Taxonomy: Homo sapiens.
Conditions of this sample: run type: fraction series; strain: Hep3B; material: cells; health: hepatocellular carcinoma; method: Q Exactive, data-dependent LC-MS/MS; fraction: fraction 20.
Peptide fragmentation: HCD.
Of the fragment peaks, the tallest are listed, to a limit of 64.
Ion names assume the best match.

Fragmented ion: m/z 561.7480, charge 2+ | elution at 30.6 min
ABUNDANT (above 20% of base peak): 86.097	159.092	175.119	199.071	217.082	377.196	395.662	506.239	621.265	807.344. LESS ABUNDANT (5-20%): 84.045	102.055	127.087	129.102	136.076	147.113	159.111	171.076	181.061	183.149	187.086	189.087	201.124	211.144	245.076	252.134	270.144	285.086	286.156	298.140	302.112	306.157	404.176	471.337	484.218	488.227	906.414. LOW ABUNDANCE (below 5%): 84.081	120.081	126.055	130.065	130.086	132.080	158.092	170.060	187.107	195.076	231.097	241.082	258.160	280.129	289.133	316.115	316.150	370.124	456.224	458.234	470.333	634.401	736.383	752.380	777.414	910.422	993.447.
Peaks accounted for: y1 +R 175.119, y2 +M 306.157, y3 +A 377.196, y4 +E 506.239, y5 +D 621.265, y6 +W 807.344, y6^2 404.176, y7 +V 906.414, y8 +S 993.447, b2 +ES 217.082, b3 +V 316.150, y1-17 158.092, y2-17 289.133, y4-18 488.227, y6-17^2 395.662, b2-18 199.071, b3-18 298.140, b4-18 484.218, a1 102.055, a2 189.087, int. SV-28 159.111, int. SV 187.107, int. DE 245.076, int. VW-28 258.160, int. VW 286.156, int. WD 302.112, int. DEA 316.115, imm E-18 84.045, imm W 159.092
Best hit: ESVWDEAMR (99%)
Modifications: none
Formula: C47H71N13O17S
Calculated monoisotopic mass: 1121.4812 Da
Mass error: +0.3 ppm
Cleavages seen: 8 of 8
Protein's organism: Homo sapiens